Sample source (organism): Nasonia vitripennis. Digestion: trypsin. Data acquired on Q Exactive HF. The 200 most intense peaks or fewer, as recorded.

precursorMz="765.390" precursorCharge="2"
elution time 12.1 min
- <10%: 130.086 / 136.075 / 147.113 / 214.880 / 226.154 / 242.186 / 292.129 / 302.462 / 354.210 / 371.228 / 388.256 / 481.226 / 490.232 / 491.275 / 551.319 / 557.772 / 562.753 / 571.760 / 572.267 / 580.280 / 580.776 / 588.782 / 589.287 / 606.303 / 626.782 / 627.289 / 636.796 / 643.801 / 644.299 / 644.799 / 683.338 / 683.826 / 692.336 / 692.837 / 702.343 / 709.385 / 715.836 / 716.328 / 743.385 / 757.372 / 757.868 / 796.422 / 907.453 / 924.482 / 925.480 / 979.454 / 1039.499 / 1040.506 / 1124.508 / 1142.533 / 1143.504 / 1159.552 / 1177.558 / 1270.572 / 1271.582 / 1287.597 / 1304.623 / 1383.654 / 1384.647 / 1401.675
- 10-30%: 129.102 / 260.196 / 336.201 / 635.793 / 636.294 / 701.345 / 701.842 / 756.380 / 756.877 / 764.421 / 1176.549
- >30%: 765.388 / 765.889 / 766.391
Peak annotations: [(147.113, "y1 +K"), (260.196, "y2 +I"), (388.256, "y3 +Q"), (551.319, "y4 +Y"), (709.385, "y6 +GT"), (796.422, "y7 +S"), (924.482, "y8 +Q"), (1039.499, "y9 +D"), (1176.549, "y10 +H"), (588.782, "y10(2+)"), (1304.623, "y11 +Q"), (1401.675, "y12 +P"), (701.345, "y12(2+)"), (226.154, "b2 +KP"), (354.210, "b3 +Q"), (491.275, "b4 +H"), (606.303, "b5 +D"), (979.454, "b9"), (490.232, "b9(2+)"), (1142.533, "b10 +Y"), (571.760, "b10(2+)"), (1270.572, "b11 +Q"), (635.793, "b11(2+)"), (1383.654, "b12 +I"), (692.336, "b12(2+)"), (129.102, "y1-18"), (130.086, "y1-17"), (242.186, "y2-18"), (371.228, "y3-17"), (907.453, "y8-17"), (1159.552, "y10-17"), (580.280, "y10-17(2+)"), (1287.597, "y11-17"), (643.801, "y11-18(2+)"), (644.299, "y11-17(2+)"), (336.201, "b3-18"), (481.226, "b9-18(2+)"), (1124.508, "b10-18"), (562.753, "b10-18(2+)"), (626.782, "b11-18(2+)"), (627.289, "b11-17(2+)"), (683.338, "b12-18(2+)"), (683.826, "b12-17(2+)"), (756.380, "precursor-18(2+)"), (756.877, "precursor-17(2+)"), (765.388, "precursor(2+)"), (292.129, "int(YQ)"), (136.075, "imm(Y)"), (572.267, "b10(2+)+i"), (580.776, "y10-17(2+)+i"), (589.287, "y10(2+)+i"), (636.294, "b11(2+)+i"), (636.796, "b11(2+)+2i"), (644.799, "y11-17(2+)+i"), (692.837, "b12(2+)+i"), (701.842, "y12(2+)+i"), (702.343, "y12(2+)+2i"), (757.372, "precursor-17(2+)+i"), (757.868, "precursor-17(2+)+2i"), (765.889, "precursor(2+)+i"), (766.391, "precursor(2+)+2i"), (925.480, "y8+i"), (1040.506, "y9+i"), (1177.558, "y10+i"), (1271.582, "b11+i"), (1384.647, "b12+i")]
Proposed peptides: {"KPQHDQSGTYQIK": "99%"}
Molecular formula: C66H104N20O22 | Monoisotopic mass: 1528.7634 Da | Bonds covered: 11 of 12 | Order taken from the database: G8-T9